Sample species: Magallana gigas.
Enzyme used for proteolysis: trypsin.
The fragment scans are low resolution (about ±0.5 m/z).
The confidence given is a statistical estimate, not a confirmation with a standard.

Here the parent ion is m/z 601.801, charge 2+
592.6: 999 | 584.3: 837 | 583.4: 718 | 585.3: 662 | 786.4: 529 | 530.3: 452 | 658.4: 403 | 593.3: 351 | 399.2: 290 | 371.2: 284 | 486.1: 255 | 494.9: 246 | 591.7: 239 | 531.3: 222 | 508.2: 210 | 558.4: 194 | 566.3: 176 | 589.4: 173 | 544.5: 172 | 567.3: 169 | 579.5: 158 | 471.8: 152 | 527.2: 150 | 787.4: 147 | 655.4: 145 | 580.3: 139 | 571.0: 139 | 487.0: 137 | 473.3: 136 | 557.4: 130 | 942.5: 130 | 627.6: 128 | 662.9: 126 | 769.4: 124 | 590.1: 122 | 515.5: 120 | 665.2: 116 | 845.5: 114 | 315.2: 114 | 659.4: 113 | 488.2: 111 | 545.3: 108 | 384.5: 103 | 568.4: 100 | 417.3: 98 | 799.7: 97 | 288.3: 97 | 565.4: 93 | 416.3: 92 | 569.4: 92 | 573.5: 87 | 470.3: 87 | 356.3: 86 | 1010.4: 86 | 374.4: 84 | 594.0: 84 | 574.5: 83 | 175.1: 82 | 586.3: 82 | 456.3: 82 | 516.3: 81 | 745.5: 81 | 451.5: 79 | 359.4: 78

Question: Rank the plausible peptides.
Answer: EMGVQQGGQIR (secure, 99%)

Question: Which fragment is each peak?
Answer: 592.6 (prec-H2O++); 786.4 (y7); 530.3 (y5); 658.4 (y6); 399.2 (b4-H2O or y3-NH3); 471.8 (y9++); 527.2 (b5-H2O); 655.4 (b6-H2O); 473.3 (y4); 942.5 (y9); 769.4 (b8-H2O or y7-NH3); 659.4 (y6 iso1); 417.3 (b4); 288.3 (y2); 416.3 (y3); 1010.4 (b10-H2O); 175.1 (y1); 456.3 (y4-NH3)